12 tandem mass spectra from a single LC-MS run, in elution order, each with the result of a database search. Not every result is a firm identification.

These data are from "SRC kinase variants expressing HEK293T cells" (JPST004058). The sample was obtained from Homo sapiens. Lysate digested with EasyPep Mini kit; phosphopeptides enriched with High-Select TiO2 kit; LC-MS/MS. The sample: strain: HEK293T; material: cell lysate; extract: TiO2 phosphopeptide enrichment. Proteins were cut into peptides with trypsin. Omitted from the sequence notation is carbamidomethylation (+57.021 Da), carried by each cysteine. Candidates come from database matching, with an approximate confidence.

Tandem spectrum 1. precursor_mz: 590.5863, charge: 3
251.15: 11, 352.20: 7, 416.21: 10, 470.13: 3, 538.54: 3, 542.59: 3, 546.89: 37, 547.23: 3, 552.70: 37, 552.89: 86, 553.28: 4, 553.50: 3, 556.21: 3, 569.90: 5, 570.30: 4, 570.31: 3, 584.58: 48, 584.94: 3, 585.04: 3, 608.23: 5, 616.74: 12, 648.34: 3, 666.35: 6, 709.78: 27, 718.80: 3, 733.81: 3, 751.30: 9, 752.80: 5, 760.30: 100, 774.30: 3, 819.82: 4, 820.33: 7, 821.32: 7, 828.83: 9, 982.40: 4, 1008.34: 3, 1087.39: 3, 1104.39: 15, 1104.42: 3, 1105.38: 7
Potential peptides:
1. IHTGEKPY[+79.9663]TCPACR (85%)
2. none of these (15%)
PTMs: phosphorylation on Y8
Formula: C71H113N22O25PS2
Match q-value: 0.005
Observed mass: 1768.737 Da
What each peak is:
mz,ion
251.15,b2
352.20,b3
416.21,internal TGEK
552.70,y8++
552.89,y13+++
584.58,parent-H2O+++
608.23,y9-NH3++
616.74,y9++
648.34,b6-H2O
666.35,b6
709.78,y11++
751.30,y12-H2O++
760.30,y12++
819.82,y13-H2O++
820.33,y13-H2O++ 13C
828.83,y13++
1104.39,y8

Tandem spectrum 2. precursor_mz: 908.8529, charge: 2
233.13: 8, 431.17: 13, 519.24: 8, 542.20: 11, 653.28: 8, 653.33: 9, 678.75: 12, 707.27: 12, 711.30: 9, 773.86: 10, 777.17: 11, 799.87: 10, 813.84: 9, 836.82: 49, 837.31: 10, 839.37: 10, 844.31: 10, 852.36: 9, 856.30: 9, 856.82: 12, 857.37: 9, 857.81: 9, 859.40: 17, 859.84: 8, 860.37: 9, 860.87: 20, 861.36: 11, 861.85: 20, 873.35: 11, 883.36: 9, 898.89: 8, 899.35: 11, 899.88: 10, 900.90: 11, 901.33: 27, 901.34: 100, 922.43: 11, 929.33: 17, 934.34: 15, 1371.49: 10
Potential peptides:
1. GSPYGGGYGSGGGSGGY[+79.9663]GSR (45%)
2. GSPYGGGYGSGGGSGGYGS[+79.9663]R (5%)
3. none of these (50%)
Observed mass: 1815.691 Da
What each peak is, assuming the first:
mz,ion
836.82,y18++
883.36,b10
934.34,y10

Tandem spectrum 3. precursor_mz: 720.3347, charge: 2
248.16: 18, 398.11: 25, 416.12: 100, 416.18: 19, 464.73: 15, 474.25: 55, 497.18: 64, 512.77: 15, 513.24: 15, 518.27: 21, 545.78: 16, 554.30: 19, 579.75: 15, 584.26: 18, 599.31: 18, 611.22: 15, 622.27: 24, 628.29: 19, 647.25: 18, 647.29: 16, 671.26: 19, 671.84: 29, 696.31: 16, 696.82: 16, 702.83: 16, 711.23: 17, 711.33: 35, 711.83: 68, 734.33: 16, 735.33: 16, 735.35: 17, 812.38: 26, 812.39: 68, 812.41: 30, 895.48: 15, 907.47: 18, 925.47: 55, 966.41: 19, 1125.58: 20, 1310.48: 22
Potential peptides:
1. Y[+79.9663]ATVISHNPETK (99%)
PTMs: phosphorylation on Y1
Formula: C60H95N16O23P
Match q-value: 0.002
Observed mass: 1438.655 Da
What each peak is:
mz,ion
248.16,y2
398.11,b3-H2O
416.12,b3
474.25,y4
497.18,b4-H2O
512.77,y9++
554.30,y10-H2O++
628.29,b5
647.29,b11++
711.33,parent-H2O++
711.83,parent-NH3++
812.39,y7
907.47,y8-H2O
925.47,y8
966.41,b8
1125.58,y10

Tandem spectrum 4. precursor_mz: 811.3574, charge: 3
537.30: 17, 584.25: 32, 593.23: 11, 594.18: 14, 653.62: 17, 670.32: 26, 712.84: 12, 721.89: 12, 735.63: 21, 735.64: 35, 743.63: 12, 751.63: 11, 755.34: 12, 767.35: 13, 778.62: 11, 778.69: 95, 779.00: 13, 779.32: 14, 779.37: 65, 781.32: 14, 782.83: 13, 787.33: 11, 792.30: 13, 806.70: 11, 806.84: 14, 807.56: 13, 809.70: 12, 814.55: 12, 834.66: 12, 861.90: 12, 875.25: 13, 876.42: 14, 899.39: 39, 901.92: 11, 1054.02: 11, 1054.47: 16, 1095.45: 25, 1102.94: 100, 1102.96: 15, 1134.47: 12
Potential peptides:
1. VKPET[+79.9663]PPRQSHSGSIS[+79.9663]PY[+79.9663]PK (40%)
2. VKPET[+79.9663]PPRQSHSGS[+79.9663]ISPY[+79.9663]PK (5%)
3. none of these (55%)
Observed mass: 2431.050 Da
What each peak is, assuming the first:
mz,ion
537.30,b5-H3PO4
584.25,y4
712.84,b12++
778.69,parent-H3PO4+++
899.39,y15++
1102.94,y18++
1134.47,b19-H2O++

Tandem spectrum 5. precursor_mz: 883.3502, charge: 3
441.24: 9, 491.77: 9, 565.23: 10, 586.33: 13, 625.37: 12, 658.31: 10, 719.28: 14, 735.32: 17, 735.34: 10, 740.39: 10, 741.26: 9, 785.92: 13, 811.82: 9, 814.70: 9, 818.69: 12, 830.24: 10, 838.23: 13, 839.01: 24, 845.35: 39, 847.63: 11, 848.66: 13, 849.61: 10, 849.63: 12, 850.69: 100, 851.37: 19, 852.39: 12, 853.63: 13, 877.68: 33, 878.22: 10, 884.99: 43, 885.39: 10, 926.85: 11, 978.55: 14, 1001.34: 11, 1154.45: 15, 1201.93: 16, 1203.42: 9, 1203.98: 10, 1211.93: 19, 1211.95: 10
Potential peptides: unknown
Observed mass: 2647.029 Da

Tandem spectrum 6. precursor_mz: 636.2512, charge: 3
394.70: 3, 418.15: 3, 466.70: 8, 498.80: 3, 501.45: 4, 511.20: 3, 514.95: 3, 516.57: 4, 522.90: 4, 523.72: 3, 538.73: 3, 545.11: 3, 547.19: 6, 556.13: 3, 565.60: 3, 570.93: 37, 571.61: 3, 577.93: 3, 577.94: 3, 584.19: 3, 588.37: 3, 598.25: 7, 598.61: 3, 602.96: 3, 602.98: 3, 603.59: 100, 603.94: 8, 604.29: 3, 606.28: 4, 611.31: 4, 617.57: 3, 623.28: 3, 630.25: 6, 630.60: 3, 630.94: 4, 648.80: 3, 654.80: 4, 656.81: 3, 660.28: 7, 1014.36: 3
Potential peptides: no peptide assigned
Observed mass: 1905.732 Da

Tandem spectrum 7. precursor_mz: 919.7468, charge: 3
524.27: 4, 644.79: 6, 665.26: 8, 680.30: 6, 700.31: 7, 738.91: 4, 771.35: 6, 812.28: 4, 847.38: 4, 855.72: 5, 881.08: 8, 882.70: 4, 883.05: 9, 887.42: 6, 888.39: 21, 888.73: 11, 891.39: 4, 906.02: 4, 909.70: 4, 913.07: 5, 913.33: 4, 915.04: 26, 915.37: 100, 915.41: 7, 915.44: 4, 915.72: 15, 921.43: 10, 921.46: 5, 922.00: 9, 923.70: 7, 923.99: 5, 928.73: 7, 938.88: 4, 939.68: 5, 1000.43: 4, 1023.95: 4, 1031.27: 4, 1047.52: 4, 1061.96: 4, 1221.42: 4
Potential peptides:
1. TDSQSVRHS[+79.9663]PIAPSS[+79.9663]PS[+79.9663]PQVLAQK (20%)
2. T[+79.9663]DSQSVRHSPIAPSS[+79.9663]PS[+79.9663]PQVLAQK (5%)
3. TDSQSVRHS[+79.9663]PIAPS[+79.9663]SPS[+79.9663]PQVLAQK (5%)
4. none of these (70%)
Observed mass: 2756.219 Da
What each peak is, assuming the first:
mz,ion
524.27,y9++
644.79,b11++
680.30,b12++
915.37,y16-NH3++
938.88,b17-H3PO4++
1047.52,y9
1061.96,y18-NH3++

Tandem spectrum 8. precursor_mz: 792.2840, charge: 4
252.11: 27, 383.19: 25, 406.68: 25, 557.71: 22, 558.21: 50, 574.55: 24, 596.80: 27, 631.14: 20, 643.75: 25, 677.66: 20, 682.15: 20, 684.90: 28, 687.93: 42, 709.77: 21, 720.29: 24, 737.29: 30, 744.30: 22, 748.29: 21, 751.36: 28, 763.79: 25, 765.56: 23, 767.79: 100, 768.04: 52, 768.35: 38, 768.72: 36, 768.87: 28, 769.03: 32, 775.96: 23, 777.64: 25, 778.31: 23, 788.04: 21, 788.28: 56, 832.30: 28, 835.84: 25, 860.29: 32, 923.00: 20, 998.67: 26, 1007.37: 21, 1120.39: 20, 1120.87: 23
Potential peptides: not identified
Observed mass: 3165.107 Da

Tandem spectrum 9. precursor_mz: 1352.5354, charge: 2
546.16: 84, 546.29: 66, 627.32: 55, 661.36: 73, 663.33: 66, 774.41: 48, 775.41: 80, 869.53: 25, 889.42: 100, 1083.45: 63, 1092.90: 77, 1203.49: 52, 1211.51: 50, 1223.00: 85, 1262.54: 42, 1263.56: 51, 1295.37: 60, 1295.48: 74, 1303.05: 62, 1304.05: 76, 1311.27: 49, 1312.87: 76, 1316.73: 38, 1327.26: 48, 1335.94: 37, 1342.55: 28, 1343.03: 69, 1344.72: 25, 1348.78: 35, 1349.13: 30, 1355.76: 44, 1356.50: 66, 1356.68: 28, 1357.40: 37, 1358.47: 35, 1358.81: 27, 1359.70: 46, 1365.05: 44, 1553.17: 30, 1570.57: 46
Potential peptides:
1. S[+79.9663]LGKDGSLEDDEDEEDDLDEGVGGK at M+1 (80%)
2. SLGKDGS[+79.9663]LEDDEDEEDDLDEGVGGK at M+1 (10%)
Observed mass: 2703.056 Da (M+1 peak)
What each peak is, assuming the first:
mz,ion
546.29,y6
627.32,b7-H3PO4
774.41,y8
775.41,y8 13C
889.42,y9
1203.49,y23-NH3++
1262.54,y12
1263.56,y12 13C
1303.05,parent-H3PO4++
1343.03,parent-H2O++
1570.57,b14

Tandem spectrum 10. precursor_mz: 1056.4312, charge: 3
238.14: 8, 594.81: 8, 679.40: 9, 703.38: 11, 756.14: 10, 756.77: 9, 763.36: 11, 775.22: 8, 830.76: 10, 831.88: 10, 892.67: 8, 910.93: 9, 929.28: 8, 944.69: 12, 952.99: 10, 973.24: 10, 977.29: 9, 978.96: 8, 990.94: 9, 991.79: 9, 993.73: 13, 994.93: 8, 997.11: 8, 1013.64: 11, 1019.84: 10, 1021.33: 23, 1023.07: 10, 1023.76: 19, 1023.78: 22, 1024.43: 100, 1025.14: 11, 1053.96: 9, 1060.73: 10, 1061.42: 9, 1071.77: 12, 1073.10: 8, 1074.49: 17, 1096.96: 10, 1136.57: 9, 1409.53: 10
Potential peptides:
1. HVIADQEVMETNRVES[+79.9663]VEPS[+79.9663]ENEAS[+79.9663]K (45%)
2. HVIADQEVMET[+79.9663]NRVESVEPS[+79.9663]ENEAS[+79.9663]K (5%)
3. none of these (50%)
Observed mass: 3166.272 Da
What each peak is, assuming the first:
mz,ion
910.93,b16-H3PO4++
1021.33,y8
1023.76,parent-H3PO4+++
1409.53,y23++

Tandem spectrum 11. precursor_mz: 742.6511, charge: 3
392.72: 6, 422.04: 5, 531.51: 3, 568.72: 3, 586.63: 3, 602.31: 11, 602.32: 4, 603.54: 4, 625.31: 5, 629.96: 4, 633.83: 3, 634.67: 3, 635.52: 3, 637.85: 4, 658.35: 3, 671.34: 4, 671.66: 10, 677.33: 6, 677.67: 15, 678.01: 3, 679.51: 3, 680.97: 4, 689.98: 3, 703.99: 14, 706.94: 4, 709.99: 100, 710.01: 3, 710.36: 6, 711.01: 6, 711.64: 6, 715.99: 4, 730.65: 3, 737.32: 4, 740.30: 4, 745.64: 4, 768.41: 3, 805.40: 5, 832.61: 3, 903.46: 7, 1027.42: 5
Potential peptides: no confident match
Observed mass: 2224.931 Da

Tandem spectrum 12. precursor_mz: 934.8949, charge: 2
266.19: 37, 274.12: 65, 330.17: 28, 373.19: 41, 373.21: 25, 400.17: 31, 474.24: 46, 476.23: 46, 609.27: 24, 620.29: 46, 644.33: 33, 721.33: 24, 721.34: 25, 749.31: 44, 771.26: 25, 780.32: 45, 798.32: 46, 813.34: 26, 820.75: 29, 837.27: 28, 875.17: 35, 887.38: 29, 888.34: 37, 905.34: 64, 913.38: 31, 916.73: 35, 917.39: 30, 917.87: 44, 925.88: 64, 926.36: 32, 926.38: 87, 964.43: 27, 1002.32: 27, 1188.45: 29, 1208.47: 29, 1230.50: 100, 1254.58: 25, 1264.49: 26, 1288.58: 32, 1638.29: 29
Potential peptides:
1. CIVTSTY[+79.9663]GWTANMER (45%)
2. CIVTS[+79.9663]TYGWTANMER (10%)
3. CIVTST[+79.9663]YGWTANMER (5%)
4. none of these (40%)
Observed mass: 1867.775 Da
What each peak is, assuming the first:
mz,ion
274.12,b2
373.19,b3
474.24,b4
620.29,y5
721.33,y6
798.32,y13++
905.34,b7
925.88,parent-H2O++
926.38,parent-NH3++
964.43,y8